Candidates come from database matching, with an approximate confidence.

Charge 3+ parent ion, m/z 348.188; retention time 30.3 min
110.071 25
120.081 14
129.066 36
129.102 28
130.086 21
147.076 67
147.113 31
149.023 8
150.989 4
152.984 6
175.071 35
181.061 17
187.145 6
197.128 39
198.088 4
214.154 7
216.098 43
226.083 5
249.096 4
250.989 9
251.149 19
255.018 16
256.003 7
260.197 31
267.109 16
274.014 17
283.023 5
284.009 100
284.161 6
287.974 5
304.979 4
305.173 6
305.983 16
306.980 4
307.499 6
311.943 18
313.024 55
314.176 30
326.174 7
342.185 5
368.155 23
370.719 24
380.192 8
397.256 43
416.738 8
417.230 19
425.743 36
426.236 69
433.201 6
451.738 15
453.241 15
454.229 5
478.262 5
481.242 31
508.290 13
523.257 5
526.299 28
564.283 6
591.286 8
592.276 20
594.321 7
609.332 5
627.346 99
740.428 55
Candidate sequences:
#1 SSQLTEHLK (confidence 99%)
PTMs: none
Formula: C44H75N13O16
Explained intensity: 60%
Neutral mass: 1041.542 Da
Annotated peaks: imm H 110.071, y1-H2O 129.102, y1-NH3 130.086, a2 147.076, y1 147.113, b2 175.071, internal-SQ-H2O 198.088, internal-SQ 216.098, internal-EH-H2O 249.096, internal-HL 251.149, y2 260.197, internal-EH 267.109, y5-H2O^2 305.173, y5^2 314.176, prec-H2O^3 342.185, internal-TEH 368.155, y6^2 370.719, internal-EHL 380.192, y3 397.256, y7-H2O^2 425.743, y7-NH3^2 426.236, y8^2 478.262, internal-LTEH 481.242, y4-H2O 508.290, y4 526.299, y5-H2O 609.332, y5 627.346, y6 740.428

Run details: The sample derives from Homo sapiens. Digestion was done with trypsin. Fragmentation was done with HCD.